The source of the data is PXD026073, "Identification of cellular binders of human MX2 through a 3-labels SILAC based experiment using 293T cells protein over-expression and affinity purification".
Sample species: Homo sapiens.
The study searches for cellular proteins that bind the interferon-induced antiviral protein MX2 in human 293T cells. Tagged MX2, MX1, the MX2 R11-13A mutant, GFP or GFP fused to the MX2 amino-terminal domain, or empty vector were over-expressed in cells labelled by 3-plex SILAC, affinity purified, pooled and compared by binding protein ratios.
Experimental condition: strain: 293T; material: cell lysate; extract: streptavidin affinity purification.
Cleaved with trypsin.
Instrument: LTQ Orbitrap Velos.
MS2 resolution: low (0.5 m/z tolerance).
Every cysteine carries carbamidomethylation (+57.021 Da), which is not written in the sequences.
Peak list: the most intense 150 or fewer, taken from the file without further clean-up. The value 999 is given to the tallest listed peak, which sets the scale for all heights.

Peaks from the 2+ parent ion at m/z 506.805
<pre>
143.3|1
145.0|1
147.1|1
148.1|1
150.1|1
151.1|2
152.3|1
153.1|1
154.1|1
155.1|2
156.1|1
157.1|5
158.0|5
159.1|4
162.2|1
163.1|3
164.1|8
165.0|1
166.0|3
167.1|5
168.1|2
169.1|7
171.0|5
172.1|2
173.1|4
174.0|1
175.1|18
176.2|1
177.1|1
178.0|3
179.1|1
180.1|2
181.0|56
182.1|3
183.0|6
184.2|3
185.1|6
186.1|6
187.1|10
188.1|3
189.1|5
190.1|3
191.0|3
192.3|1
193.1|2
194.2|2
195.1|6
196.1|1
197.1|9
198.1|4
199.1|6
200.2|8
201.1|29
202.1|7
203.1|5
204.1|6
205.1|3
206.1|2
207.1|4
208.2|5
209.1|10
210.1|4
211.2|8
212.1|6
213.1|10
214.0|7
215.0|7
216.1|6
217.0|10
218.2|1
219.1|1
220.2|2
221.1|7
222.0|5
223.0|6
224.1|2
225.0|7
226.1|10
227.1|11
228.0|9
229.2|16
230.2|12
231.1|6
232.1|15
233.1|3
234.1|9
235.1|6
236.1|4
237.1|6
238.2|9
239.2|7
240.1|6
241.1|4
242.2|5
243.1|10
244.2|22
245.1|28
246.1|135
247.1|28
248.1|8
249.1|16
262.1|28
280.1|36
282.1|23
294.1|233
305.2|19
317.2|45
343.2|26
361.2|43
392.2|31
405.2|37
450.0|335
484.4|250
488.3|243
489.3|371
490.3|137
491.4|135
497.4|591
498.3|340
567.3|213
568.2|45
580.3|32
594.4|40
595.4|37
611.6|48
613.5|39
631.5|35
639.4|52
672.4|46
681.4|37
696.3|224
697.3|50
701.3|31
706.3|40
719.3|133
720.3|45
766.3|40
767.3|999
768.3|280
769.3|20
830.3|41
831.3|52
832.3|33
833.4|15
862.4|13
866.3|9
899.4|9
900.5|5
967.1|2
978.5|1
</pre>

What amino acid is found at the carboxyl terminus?
R, that is, arginine.

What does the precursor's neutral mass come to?
First m/z − 1.00728, then × 2: 1011.595 Da.

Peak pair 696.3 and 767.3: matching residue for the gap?
They sit 71.0 apart, and that matches alanine (A) (residue mass 71.0).

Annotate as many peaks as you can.
181.0 (y1) | 246.1 (b2) | 294.1 (y2) | 317.2 (b3) | 405.2 (y3-H2O) | 450.0 (y8^2) | 497.4 (p-H2O^2) | 567.3 (y5) | 568.2 (y5+i) | 696.3 (y6) | 697.3 (y6+i) | 701.3 (b7-H2O) | 719.3 (b7) | 720.3 (b7+i) | 767.3 (y7) | 768.3 (y7+i)

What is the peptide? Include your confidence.
LK(+4.03)AEGSEIR(+6.02)
Certainty: 99%